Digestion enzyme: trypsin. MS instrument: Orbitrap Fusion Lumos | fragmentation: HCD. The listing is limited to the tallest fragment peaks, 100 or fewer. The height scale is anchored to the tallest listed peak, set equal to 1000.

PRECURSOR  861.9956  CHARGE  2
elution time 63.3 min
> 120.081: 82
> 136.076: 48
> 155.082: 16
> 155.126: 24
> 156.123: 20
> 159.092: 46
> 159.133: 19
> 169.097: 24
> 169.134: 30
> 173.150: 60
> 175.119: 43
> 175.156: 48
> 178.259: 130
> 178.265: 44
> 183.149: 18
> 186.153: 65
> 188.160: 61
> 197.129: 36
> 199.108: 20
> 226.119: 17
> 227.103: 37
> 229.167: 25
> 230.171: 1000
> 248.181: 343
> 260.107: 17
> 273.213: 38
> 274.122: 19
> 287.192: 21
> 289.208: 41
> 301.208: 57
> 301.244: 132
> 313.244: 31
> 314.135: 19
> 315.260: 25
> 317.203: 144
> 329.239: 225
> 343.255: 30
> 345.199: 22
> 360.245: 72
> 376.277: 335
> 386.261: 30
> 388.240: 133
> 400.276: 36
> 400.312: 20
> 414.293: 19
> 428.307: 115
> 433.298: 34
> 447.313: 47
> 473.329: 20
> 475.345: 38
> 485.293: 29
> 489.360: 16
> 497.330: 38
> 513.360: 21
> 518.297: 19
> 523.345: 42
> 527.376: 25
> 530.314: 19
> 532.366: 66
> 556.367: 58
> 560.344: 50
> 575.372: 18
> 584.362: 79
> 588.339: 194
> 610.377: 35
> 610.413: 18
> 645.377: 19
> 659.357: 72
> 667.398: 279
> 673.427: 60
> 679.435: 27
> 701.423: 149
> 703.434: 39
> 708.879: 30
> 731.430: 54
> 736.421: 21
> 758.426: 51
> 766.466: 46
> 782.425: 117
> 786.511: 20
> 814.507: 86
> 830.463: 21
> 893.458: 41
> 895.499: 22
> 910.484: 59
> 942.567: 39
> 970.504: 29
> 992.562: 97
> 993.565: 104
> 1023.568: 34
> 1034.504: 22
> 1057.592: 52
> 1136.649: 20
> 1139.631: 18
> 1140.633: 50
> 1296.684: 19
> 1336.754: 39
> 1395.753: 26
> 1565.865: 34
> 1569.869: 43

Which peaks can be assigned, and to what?
376.277 = y(1)+ +K(tmt) | 475.345 = y(2)+ +V | 532.366 = y(3)+ +G | 679.435 = y(4)+ +F | 766.466 = y(5)+ +S | 992.562 = y(7)+ +PE | 1139.631 = y(8)+ +F | 317.203 = b(1)+ +(tmt)-S | 388.240 = b(2)+ +A | 485.293 = b(3)+ +P | 584.362 = b(4)+ +V | 731.430 = b(5)+ +F | 289.208 = a(1)+ | 360.245 = a(2)+ | 556.367 = a(4)+ | 703.434 = a(5)+ | 120.081 = F immonium | 230.171 = whole tag | 993.565 = y(7)+ isotope

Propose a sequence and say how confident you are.
- (tmt)-SAPVFPESFGVK(tmt) (confident)

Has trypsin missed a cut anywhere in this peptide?
Zero.

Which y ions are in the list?
y1, y2, y3, y4, y5, y7 and y8.

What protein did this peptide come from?
ADP-ribosylhydrolase ARH1 (H671_4g13178, A0A061I5M8), residues 246 to 257 (shared; other genes: 2).

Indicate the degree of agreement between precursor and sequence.
Calculated m/z: 861.9952; error: +0.5 ppm.